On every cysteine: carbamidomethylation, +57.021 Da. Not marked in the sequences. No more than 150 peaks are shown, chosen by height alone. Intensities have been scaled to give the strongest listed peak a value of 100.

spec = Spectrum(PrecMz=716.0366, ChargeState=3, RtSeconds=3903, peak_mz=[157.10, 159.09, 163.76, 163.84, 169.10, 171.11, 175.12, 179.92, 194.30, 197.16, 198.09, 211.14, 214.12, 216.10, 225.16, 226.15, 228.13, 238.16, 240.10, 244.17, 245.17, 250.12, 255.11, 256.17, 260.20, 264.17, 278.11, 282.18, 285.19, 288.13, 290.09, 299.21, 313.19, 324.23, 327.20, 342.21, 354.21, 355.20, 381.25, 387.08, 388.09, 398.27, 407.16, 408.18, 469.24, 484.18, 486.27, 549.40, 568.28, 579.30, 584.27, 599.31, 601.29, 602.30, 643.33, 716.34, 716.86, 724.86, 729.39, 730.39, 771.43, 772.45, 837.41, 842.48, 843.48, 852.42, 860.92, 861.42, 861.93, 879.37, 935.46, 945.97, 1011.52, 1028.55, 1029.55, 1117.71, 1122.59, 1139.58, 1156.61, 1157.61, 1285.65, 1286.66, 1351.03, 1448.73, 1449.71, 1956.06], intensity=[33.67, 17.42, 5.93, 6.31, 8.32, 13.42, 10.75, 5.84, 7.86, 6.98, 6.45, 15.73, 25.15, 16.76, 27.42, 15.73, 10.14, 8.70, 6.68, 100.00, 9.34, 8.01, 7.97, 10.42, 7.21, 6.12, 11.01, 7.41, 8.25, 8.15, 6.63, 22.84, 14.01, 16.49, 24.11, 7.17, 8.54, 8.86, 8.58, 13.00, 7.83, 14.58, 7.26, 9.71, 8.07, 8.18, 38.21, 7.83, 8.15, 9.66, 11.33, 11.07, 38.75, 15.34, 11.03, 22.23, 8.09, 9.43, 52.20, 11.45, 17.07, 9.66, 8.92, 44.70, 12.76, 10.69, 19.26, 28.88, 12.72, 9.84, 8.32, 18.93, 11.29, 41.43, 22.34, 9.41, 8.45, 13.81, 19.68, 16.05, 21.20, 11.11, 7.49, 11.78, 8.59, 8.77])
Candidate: VGVGLGTNYEQWLKDNQPK (prob. 99%)
Chemical formula: C96H148N26O30 | Calculated mass: 2145.0855 Da | Error: +1.2 ppm | Explained intensity: 65% | Cleavages seen: 13 of 18 | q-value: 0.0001 | Precursor neutral mass: 2145.088 Da | Stretches of unproven order: V1-G2, G6-N8, N16-Q17, P18-K19
What each peak is: 157.10 b2, 159.09 immonium W, 171.11 internal-GL, 198.09 internal-TN-H2O, 214.12 internal-GVG, 216.10 internal-TN, 226.15 y2-H2O, 228.13 internal-GLG, 238.16 b3-H2O, 244.17 y2, 245.17 y2 isotope, 250.12 internal-NY-CO, 256.17 b3, 278.11 internal-NY, 285.19 a4, 313.19 b4, 327.20 internal-GVGL, 354.21 y3-H2O, 355.20 y3-NH3, 407.16 internal-NYE, 469.24 y4-NH3, 486.27 y4, 584.27 y5-NH3, 601.29 y5, 602.30 y5 isotope, 643.33 y10++, 724.86 y11++, 729.39 y6, 730.39 y6 isotope, 842.48 y7, 843.48 y7 isotope, 852.42 y14-NH3++, 860.92 y14++, 861.42 y14++ isotope, 945.97 y16++, 1011.52 y8-NH3, 1028.55 y8, 1139.58 y9-NH3, 1156.61 y9, 1157.61 y9 isotope, 1285.65 y10, 1286.66 y10 isotope, 1448.73 y11

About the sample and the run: Digestion of the proteins employed trypsin. Instrument: Q Exactive, HCD.